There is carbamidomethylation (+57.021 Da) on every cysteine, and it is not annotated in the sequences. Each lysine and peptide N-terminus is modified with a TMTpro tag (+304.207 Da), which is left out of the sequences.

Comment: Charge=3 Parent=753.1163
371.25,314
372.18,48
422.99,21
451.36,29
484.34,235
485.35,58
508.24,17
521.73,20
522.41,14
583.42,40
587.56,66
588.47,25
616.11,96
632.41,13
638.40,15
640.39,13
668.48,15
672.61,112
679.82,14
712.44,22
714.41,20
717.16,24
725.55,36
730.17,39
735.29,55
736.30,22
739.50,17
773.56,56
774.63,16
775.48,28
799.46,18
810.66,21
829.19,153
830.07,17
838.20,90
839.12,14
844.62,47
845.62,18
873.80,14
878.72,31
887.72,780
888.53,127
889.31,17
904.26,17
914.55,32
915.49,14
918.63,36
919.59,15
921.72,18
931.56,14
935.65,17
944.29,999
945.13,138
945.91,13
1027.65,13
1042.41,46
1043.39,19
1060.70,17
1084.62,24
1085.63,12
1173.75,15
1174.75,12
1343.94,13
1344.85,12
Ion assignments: 371.25 y3 | 484.34 y4 | 583.42 y5 | 712.44 y6 | 914.55 y8 | 1027.65 y9 | 1084.62 y10 | 844.62 b5 | 616.11 b9^2 | 672.61 b10^2 | 730.17 b11^2 | 773.56 b12^2 | 838.20 b13^2 | 887.72 b14^2 | 944.29 b15^2 | 1042.41 b17^2 | 829.19 b13-H2O^2 | 878.72 b14-H2O^2 | 372.18 y3 M+1 | 485.35 y4 M+1 | 845.62 b5 M+1 | 915.49 y8 M+1 | 1085.63 y10 M+1
ID: TLLLVSELGLDSEVLPVR
ID confidence: very likely
Elemental formula: C96[13C]7H178N22[15N]2O31
Error: +0.2 ppm
Matched intensity: 75%
Bonds covered: 10 of 17
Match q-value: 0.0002
Protein: Protoporphyrinogen oxidase (PPOX, P50336)
Location: 71-88
Organism: Homo sapiens
Order taken from the database: T1-V5, S6-L8, P16-V17

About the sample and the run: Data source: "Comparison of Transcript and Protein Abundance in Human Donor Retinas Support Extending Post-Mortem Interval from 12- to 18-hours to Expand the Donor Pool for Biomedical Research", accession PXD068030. The analysed material came from Homo sapiens. Experimental condition: material: retina (macular punch inferior to fovea); mixed in multiplex: post-mortem interval 12 h and 18 h, 7 donors; fraction: high pH fraction 29% acetonitrile. The protease used was trypsin. Fragmentation by CID; spectra measured on Orbitrap Eclipse. Fragment m/z values are accurate only to about 0.5.